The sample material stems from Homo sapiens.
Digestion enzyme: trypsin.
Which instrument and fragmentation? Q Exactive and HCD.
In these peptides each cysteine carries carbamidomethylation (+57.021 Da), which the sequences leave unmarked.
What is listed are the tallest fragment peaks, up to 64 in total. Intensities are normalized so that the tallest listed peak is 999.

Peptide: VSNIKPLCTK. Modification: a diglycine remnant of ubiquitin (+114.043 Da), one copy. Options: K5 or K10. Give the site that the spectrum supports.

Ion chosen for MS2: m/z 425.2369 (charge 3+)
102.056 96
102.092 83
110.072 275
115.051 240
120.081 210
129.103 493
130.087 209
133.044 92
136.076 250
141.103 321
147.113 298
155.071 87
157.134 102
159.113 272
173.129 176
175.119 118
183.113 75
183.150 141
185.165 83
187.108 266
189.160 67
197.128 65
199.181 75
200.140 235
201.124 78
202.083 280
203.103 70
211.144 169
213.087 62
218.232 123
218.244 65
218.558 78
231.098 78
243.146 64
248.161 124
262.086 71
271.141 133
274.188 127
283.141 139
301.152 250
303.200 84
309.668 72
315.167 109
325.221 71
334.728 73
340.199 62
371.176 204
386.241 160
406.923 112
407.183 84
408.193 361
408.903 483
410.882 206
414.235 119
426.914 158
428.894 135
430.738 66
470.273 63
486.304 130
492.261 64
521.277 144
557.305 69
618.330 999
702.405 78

On the basis of y1 at 147.113, y3 at 408.193 and y5 at 618.330, the site that fits is K5, not K10. The modification resides on K5; written in full, VSNIK[GG]PLCTK.

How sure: almost certain, 99%
Assigned peaks: {"y1-H2O": 129.103, "y1-NH3": 130.087, "immonium C(cam)": 133.044, "y1": 147.113, "a2": 159.113, "b2": 187.108, "y2": 248.161, "b3-H2O": 283.141, "b3": 301.152, "y5++": 309.668, "SNI internal": 315.167, "PLC internal": 371.176, "a4": 386.241, "y3": 408.193, "b4": 414.235, "y6++": 430.738, "NIK[GG] internal": 470.273, "y4": 521.277, "SNIK[GG] internal": 557.305, "y5": 618.330}